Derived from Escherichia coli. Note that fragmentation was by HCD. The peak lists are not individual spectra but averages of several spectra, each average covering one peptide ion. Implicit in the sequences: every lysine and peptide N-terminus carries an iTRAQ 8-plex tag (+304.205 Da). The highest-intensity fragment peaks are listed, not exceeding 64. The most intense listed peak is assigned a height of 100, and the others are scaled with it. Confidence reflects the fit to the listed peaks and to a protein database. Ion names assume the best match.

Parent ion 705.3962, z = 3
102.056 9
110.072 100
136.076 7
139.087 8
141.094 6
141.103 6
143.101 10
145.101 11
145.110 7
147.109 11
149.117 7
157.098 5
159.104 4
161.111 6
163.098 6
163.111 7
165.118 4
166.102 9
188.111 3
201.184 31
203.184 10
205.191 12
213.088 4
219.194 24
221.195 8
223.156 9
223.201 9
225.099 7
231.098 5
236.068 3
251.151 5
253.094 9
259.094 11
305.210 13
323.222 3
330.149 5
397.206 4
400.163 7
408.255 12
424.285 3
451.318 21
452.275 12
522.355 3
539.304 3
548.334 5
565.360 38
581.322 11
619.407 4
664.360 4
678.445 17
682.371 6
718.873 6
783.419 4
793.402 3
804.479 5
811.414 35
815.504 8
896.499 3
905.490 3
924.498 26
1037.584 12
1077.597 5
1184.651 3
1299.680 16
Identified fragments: 451.318: y1 +K | 565.360: y2 +N | 678.445: y3 +I | 815.504: y4 +H | 408.255: y4^2 | 1077.597: y6 +FD | 539.304: y6^2 | 581.322: b2 +FE | 682.371: b3 +T | 811.414: b4 +E | 924.498: b5 +I | 1037.584: b6 +I | 1184.651: b7 +F | 1299.680: b8 +D | 718.873: b9^2 +H | 548.334: y2-NH3 | 664.360: b3-H2O | 793.402: b4-H2O | 424.285: a1 | 783.419: a4 | 896.499: a5 | 213.088: int ET-H2O | 223.156: int HI-CO | 225.099: int DH-CO | 231.098: int ET | 251.151: int HI | 253.094: int DH | 400.163: int FDH | 102.056: E immonium | 110.072: H immonium | 305.210: tag ion
Peptide call: FETEIIFDHINK
Certainty: 0.99
Molecular formula: C84[13C]14H152N22[15N]2O27
Intensity explained: 60%
Bond coverage: 10 of 11